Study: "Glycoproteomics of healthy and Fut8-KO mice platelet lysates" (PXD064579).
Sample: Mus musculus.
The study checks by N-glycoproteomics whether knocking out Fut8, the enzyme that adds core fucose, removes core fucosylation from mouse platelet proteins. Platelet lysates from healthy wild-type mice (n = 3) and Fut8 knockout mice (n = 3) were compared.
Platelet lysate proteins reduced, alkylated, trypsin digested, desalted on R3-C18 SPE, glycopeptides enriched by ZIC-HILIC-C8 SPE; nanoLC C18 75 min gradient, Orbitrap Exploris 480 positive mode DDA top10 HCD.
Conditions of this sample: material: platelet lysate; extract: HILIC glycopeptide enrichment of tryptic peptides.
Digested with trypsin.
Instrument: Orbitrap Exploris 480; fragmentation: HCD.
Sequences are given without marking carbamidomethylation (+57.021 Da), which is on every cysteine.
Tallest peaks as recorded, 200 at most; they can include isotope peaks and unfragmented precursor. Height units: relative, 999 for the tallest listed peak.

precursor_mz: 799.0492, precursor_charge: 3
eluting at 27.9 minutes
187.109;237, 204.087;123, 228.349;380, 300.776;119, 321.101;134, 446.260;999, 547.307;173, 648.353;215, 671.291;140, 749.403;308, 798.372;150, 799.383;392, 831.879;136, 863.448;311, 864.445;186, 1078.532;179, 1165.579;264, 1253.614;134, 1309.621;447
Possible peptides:
* SVQTNSVQNQGSSSQNTTTPTTK (prob. 0.90)
Modifications: none
Monoisotopic mass: 2394.1259 Da
Error: -0.0 ppm
From protein: Inverted formin-2 (Inf2, Q0GNC1)
Precursor neutral mass: 2394.126 Da
Order not shown by the fragments: S1-V2, Q3-Q10, G11-S12, S14-Q15, P20-K23
Marked peaks:
b2	187.109
y4	446.260
y5	547.307
y6	648.353
y7	749.403
y16-NH3²⁺	831.879
y8	863.448
y8+i	864.445
y10	1078.532
y11	1165.579
y13	1309.621